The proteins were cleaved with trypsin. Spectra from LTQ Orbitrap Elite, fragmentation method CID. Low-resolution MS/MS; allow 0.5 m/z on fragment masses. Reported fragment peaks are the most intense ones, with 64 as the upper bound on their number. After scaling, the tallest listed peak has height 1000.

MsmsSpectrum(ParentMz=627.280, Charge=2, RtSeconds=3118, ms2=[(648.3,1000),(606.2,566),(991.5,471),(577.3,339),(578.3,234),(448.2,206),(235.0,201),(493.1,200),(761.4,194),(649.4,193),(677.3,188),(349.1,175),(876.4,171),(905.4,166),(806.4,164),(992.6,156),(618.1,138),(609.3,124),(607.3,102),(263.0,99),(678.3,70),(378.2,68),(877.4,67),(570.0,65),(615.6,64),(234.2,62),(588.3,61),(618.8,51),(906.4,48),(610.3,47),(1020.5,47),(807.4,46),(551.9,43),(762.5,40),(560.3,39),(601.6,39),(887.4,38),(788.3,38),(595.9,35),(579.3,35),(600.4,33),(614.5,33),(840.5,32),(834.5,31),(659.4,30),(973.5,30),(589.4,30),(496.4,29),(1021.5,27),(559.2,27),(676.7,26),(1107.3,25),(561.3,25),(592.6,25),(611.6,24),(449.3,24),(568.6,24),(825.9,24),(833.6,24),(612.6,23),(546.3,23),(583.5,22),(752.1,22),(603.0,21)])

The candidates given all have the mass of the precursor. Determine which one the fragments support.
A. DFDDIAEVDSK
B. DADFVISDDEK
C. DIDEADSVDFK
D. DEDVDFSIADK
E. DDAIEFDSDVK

Pick A, DFDDIAEVDSK. Matched fragment ions of the b and y series: 19 for A, 3 for B, 3 for C, 4 for D and 4 for E.

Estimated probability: 99%
Peak assignments: 234.2: y2 | 235.0: a2 | 263.0: b2 | 349.1: y3 | 378.2: b3 | 448.2: y4 | 449.3: y4 iso1 | 493.1: b4 | 496.4: y9(2+) | 559.2: y5-H2O | 577.3: y5 | 588.3: b5-H2O | 589.4: b5-H2O iso1 | 606.2: b5 | 607.3: b5 iso1 | 618.1: p-H2O(2+) | 648.3: y6 | 649.4: y6 iso1 | 677.3: b6 | 678.3: b6 iso1 | 761.4: y7 | 762.5: y7 iso1 | 788.3: b7-H2O | 806.4: b7 | 807.4: b7 iso1 | 876.4: y8 | 887.4: b8-H2O | 905.4: b8 | 906.4: b8 iso1 | 973.5: y9-H2O | 991.5: y9 | 992.6: y9 iso1 | 1020.5: b9 | 1021.5: b9 iso1